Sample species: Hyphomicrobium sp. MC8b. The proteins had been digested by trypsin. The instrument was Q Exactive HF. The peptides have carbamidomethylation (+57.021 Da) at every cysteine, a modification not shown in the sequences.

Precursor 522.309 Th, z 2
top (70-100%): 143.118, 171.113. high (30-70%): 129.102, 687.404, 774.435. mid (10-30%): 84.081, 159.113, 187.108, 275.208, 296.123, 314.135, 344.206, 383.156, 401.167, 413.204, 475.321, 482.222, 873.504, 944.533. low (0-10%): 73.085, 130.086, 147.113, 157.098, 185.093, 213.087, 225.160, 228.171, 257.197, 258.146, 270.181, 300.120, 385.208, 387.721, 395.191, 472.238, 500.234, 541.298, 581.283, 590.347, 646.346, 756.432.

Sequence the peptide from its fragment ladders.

Precursor: m/z 522.309; charge: 2+; neutral mass: 1042.603 Da.

y ladder from the C-terminus, baseline water + proton = 19.018:
y1 147.113: +128.095 = K
y2 275.208: +128.095 = K
y4 475.321: +200.113 = a gap consistent with L/I + S, or T + V
y5 590.347: +115.026 = D
y6 687.404: +97.057 = P
y7 774.435: +87.031 = S
y8 873.504: +99.069 = V
y9 944.533: +71.029 = A
Interval from the last y ion to the full peptide (MH+): 99.08 = V

b series, read from the N-terminus, starting from a proton (1.007):
b2 171.113: +170.106 = a gap consistent with A + V, or G + L/I
b3 270.181: +99.068 = V

Combined: VAVSPD[200.113 Da]KK. These steps give only the mass of each gap.

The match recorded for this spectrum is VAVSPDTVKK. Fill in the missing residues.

200.113 = TV (calculated 200.116)
Whole peptide: calculated 1042.602 Da, measured 1042.603.

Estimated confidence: almost certain
Explained peaks:
84.081: imm. K-NH3
129.102: y1-H2O
130.086: y1-NH3
143.118: a2
147.113: y1
157.098: internal-SP-CO
159.113: internal-VS-CO
171.113: b2
185.093: internal-SP
187.108: internal-VS
213.087: internal-PD
228.171: internal-VK
257.197: y2-H2O
258.146: internal-AVS
270.181: b3
275.208: y2
296.123: internal-PDT-H2O
300.120: internal-SPD
314.135: internal-PDT
344.206: y6 2+
387.721: y7 2+
401.167: internal-SPDT
413.204: internal-PDTV
475.321: y4
541.298: internal-PDTVK
590.347: y5
687.404: y6
756.432: y7-H2O
774.435: y7
873.504: y8
944.533: y9